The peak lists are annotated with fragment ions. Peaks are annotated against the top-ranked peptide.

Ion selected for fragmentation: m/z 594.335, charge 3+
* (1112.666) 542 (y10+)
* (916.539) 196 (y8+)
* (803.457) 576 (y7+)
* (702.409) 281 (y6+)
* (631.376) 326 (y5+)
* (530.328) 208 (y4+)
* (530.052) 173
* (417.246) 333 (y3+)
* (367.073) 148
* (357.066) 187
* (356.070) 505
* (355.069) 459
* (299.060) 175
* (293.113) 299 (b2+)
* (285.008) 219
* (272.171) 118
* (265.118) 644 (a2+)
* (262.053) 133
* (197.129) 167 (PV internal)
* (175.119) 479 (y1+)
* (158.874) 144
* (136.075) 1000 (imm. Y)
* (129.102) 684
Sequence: YEFTKPVITATLLER
Conf.: 0.99
Monoisotopic mass: 1779.9771 Da
Matched intensity: 63%
Bonds covered: 9 of 14
Protein: Dolichyl-diphosphooligosaccharide--protein glycosyltransferase subunit 1 (ASPBRDRAFT_368215, A0A1L9UUP9)
Taxon: Aspergillus brasiliensis
Neutral mass: 1779.983 Da
Order not fixed by the main ion series: Y1-E2, F3-K5, P6-V7, L13-E14

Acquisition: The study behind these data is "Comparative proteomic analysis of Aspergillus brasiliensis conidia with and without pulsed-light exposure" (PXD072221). Organism: Aspergillus brasiliensis CBS 101740. Sample details: strain: CBS 101740; material: conidia; treatment: pulsed light; dose: 1.24 J/cm2. Peptides were generated by digestion with trypsin. Measurements were performed with Q Exactive HF as the instrument.